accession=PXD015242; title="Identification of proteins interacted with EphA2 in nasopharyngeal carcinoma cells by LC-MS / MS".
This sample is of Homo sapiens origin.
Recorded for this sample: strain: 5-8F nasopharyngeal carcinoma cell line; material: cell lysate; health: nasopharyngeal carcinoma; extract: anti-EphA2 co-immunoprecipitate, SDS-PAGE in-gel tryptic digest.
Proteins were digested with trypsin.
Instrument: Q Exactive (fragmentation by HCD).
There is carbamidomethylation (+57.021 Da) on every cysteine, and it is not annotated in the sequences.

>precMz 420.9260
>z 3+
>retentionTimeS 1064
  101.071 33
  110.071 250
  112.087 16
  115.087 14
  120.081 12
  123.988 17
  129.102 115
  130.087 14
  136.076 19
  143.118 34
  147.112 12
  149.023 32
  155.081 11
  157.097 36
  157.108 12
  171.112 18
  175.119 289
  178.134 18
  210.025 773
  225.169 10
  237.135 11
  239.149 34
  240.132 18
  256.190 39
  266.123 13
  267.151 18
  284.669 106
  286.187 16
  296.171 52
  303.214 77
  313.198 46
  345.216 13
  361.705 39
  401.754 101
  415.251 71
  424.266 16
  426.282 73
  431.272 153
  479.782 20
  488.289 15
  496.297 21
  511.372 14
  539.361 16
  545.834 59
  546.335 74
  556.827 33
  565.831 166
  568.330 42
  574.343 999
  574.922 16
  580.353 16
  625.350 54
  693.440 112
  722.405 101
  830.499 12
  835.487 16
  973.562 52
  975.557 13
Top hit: IGVRLPGHQKR
Match confidence: 0.99
Calculated monoisotopic mass: 1259.7575 Da; Organism: Homo sapiens; Measured neutral mass: 1259.756 Da; Order taken from the database: none
Marked peaks: y10++ = 574.343, y1+ = 175.119, imm. H = 110.071, y10-NH3++ = 565.831, y3+ = 431.272, int. GV-CO = 129.102, b7+ = 693.440, y4++ = 284.669, y6+ = 722.405, y2+ = 303.214, y9++ isotope = 546.335, b4+ = 426.282, precursor-NH3+++ = 415.251, y9++ = 545.834, y5+ = 625.350, int. GVR = 313.198, y4+ = 568.330, y6++ = 361.705, int. GV = 157.097, a2+ = 143.118, imm. Q = 101.071, y8++ = 496.297, b9++ = 479.782, b2+ = 171.112, b5+ = 539.361, imm. R-NH3 = 112.087, y7+ = 835.487, y2-NH3+ = 286.187, int. RLPG = 424.266, a5+ = 511.372, int. HQ = 266.123, b8+ = 830.499, y1-H2O+ = 157.108, int. PG = 155.081